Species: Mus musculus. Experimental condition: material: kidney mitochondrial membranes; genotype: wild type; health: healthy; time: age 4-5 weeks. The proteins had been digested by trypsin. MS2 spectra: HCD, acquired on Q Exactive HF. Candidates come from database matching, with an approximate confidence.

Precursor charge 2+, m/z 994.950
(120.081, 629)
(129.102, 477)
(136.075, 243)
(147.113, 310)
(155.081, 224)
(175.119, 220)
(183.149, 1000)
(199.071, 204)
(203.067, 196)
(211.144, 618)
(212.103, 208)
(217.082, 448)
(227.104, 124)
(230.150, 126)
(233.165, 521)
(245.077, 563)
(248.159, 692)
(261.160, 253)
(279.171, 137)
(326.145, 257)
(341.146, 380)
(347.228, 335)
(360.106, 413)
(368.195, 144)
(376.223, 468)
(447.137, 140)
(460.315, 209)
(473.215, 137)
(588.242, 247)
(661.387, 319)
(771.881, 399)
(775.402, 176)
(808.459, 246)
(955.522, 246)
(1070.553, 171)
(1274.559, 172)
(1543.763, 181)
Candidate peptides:
  DEDSPGGNFDFFSNLVTK (99%)
Molecular formula: C88H125N21O32
Calculated mass: 1987.8800 Da
From protein: Epimerase family protein SDR39U1 (Sdr39u1, Q5M8N4)
Position in protein: 121-138
Organism: Mus musculus
Cleavage: one end was not made by the enzyme
Stretches of unproven order: D1-E2, P5-F9, S13-N14
Annotation: 248.159 y(2) | 120.081 imm F | 245.077 b(2) | 129.102 y(1)-H2O | 217.082 a(2) | 360.106 b(3) | 771.881 y(14)++ | 347.228 y(3) | 661.387 y(6) | 147.113 y(1) | 326.145 internal-PGGN | 588.242 internal-PGGNFD | 808.459 y(7) | 955.522 y(8) | 155.081 internal-PG | 460.315 y(4) | 212.103 internal-PGG | 203.067 internal-DS | 1070.553 y(9) | 447.137 b(4) | 473.215 internal-PGGNF | 230.150 y(2)-H2O